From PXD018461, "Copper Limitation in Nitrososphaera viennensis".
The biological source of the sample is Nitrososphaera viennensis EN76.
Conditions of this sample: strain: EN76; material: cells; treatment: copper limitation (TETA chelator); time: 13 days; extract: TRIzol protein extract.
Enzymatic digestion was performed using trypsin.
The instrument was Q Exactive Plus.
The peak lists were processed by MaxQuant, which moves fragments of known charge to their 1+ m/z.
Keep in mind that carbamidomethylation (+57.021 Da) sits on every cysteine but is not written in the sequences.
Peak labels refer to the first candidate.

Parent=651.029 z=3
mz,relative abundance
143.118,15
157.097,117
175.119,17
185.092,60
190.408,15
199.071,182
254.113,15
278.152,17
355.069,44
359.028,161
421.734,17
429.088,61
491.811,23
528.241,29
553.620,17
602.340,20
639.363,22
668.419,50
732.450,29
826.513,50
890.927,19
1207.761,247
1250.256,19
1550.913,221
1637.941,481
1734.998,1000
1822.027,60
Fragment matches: y1 175.119, y7 826.513, y8++ 491.811, y10 1207.761, y11++ 668.419, y12++ 732.450, y13 1550.913, y14 1637.941, y15 1734.998, y16 1822.027, b2-H2O 199.071, internal-SP-CO 157.097, internal-SP 185.092, internal-PSSQQ 528.241
Shortlist:
- (+42.01)-SSPSSQQPKRPLSILQR, probability 0.99
Mods: acetylation on the N-terminus; Elemental formula: C83H143N27O27; Theoretical neutral mass: 1950.0647 Da; Cleavages seen: 10 of 16; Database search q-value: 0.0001; Protein match: Putative snRNP Sm-like protein (NVIE_004300, A0A060HGZ8); Residues: 2-18; Precursor neutral mass: 1950.065 Da